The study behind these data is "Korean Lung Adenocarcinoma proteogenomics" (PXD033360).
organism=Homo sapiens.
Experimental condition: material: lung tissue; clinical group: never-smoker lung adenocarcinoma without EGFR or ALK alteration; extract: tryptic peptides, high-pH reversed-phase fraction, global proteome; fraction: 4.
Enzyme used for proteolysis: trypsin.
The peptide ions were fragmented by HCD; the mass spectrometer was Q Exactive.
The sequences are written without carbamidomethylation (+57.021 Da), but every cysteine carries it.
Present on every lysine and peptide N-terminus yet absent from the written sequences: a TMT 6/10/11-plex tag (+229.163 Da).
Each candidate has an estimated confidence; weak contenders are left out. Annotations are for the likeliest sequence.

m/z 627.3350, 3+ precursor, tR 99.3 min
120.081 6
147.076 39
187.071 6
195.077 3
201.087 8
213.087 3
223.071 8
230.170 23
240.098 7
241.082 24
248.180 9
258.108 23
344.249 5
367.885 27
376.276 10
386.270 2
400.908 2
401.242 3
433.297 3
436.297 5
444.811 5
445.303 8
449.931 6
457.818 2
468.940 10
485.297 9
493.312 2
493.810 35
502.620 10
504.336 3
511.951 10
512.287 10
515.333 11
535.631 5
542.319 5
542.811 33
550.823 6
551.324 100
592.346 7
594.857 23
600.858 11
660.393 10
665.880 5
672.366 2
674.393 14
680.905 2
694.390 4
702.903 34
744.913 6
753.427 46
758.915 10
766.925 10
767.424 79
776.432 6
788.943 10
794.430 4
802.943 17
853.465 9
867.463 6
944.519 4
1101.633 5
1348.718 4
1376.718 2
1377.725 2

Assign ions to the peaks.
y1 (147.076), b1 (386.270), b3^2 (436.297), b4^2 (493.810), b5 (1101.633), b5^2 (551.324), b6^2 (600.858), b7^2 (674.393), b8^2 (702.903), b9^2 (767.424), b10^2 (802.943), b11^2 (867.463), y2-18 (258.108), b4-17^2 (485.297), b5-18^2 (542.319), b5-17^2 (542.811), b6-17^2 (592.346), b7-17^2 (665.880), b8-17^2 (694.390), b9-17^2 (758.915), b10-17^2 (794.430), internal-GE (187.071), internal-EA (201.087), immonium F (120.081), cleaved tag (230.170)

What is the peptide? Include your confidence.
* RKQN(+0.98)DVFGEAEQ (confidence 0.95)

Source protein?
Rab GDP dissociation inhibitor alpha (GDI1, P31150), residues 436 to 447.

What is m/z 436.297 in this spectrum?
m/z 436.297 is identified as b3^2, representing the first 3 residues (RKQ), charge 2+.

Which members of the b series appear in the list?
b1, b3, b4, b5, b6, b7, b8, b9, b10 and b11.

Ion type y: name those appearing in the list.
y1.